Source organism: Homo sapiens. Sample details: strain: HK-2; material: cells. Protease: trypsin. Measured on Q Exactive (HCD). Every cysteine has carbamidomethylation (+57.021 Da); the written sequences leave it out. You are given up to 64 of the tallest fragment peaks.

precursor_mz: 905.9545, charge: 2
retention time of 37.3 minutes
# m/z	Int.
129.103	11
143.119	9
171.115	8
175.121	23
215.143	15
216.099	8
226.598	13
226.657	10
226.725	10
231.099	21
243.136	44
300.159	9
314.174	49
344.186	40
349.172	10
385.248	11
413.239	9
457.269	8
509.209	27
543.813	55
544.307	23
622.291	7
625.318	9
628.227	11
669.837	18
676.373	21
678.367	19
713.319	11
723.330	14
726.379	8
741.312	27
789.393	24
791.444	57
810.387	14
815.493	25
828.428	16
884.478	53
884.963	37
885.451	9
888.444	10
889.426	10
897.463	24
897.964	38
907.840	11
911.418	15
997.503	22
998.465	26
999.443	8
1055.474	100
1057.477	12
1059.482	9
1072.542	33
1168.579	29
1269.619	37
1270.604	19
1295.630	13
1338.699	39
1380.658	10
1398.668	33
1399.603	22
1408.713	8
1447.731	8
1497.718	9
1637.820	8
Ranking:
1. LEAVETLGSTSTICSDK (0.99)
Formula: C74H127N19O31S; Theoretical neutral mass: 1809.8666 Da; Share of listed intensity explained: 39%
Peak annotations: y3 349.172 | y4 509.209 | y5 622.291 | y6 723.330 | y7 810.387 | y8 911.418 | y9 998.465 | y10 1055.474 | y11 1168.579 | y12 1269.619 | y13 1398.668 | y14 1497.718 | b2 243.136 | b3 314.174 | b4 413.239 | y1-18 129.103 | y13-18 1380.658 | b6-18 625.318 | a2 215.143 | a4 385.248 | internal EAV 300.159 | internal ETL 344.186